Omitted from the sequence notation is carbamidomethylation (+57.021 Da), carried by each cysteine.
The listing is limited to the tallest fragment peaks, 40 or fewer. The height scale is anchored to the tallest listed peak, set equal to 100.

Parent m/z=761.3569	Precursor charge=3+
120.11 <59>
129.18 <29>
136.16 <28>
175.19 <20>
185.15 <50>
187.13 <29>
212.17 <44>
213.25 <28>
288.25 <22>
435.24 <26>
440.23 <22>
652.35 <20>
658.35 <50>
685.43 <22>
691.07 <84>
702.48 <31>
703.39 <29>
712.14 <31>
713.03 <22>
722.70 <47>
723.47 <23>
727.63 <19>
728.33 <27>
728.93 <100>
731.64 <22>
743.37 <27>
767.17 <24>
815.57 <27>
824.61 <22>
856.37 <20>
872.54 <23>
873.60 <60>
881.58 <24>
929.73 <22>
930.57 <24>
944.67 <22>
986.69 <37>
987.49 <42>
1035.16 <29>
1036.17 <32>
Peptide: no confident match

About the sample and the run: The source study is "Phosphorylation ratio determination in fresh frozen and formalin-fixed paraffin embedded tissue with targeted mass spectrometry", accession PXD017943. Material from Homo sapiens was analysed. Sample details: material: fresh frozen brain tissue; clinical group: normal brain. The instrument in this experiment was Orbitrap Fusion Lumos. The fragment scans are low resolution (about ±0.5 m/z).